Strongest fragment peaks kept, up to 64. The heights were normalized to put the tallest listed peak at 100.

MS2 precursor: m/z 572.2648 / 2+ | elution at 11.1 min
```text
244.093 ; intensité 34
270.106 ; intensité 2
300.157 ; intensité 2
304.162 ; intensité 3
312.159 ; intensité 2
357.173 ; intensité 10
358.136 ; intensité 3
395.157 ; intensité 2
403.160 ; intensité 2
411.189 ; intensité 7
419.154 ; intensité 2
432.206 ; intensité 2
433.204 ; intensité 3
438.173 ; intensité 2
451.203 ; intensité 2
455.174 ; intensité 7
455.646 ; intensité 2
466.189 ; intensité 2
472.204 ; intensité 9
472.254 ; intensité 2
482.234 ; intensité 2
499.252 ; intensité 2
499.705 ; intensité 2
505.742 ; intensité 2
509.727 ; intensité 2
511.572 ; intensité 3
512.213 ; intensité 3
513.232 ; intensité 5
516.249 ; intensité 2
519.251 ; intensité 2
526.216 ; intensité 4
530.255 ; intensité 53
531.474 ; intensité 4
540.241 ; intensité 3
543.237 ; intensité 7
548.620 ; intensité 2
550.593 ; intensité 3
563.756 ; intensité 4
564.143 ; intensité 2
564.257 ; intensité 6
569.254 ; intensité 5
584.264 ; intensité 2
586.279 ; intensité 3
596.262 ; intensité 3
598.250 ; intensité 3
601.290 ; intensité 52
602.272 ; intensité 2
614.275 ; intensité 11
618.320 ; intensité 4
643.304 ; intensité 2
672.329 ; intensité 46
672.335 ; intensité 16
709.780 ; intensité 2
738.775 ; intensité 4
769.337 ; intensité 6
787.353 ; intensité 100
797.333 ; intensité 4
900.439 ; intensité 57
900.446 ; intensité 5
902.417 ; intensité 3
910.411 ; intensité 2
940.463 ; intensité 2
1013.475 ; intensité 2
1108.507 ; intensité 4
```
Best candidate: EGVADAPEMPK
Confidence: likely
Ion assignments: {"y5": 601.290, "y6 +A": 672.335, "y7 +D": 787.353, "b4": 357.173, "b5 +D": 472.204, "b6 +A": 543.237, "b8 +PE": 769.337, "y5-NH3": 584.264, "y9-NH3": 940.463, "parent-NH3++": 563.756}

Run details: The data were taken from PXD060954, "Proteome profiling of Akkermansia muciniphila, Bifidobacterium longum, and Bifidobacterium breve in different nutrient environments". The sample originates from Akkermansia muciniphila ATCC BAA-835. The sample: strain: ATCC BAA-835; treatment: monoculture; medium: BHI base medium; material: cell pellet; time: 24 h. Enzyme used for proteolysis: trypsin. Measurements were performed with timsTOF Pro as the instrument.